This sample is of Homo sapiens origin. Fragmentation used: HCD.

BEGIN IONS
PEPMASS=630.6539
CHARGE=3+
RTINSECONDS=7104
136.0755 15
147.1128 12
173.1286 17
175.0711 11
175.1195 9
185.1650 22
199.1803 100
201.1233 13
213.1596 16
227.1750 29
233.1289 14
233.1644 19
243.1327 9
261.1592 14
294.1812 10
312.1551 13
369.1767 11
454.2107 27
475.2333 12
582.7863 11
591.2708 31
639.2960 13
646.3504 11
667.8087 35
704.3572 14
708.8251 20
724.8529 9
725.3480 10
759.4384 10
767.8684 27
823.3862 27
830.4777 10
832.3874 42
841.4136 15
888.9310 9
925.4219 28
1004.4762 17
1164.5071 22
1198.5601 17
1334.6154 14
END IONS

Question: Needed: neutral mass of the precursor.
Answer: First m/z − 1.00728, then × 3: 1888.940 Da.

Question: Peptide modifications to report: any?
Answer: Yes. Modification entry: carbamidomethylation on C8 and carbamidomethylation on C13.

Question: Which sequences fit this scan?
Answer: IIESLGLC[Carbamidomethyl]YHLHC[Carbamidomethyl]FK
Posterior probability: 99%
Runners-up: -

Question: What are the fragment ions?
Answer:
  147.1128 y1+
  294.1812 y2+
  454.2107 y3+
  591.2708 y4+
  704.3572 y5+
  841.4136 y6+
  1004.4762 y7+
  1164.5071 y8+
  639.2960 y9++
  1334.6154 y10+
  667.8087 y10++
  767.8684 y12++
  832.3874 y13++
  888.9310 y14++
  227.1750 b2+
  823.3862 y13-H2O++
  199.1803 a2+
  173.1286 internal SL-CO
  201.1233 internal SL
  243.1327 internal IE
  136.0755 immonium Y

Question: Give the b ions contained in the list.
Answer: b2.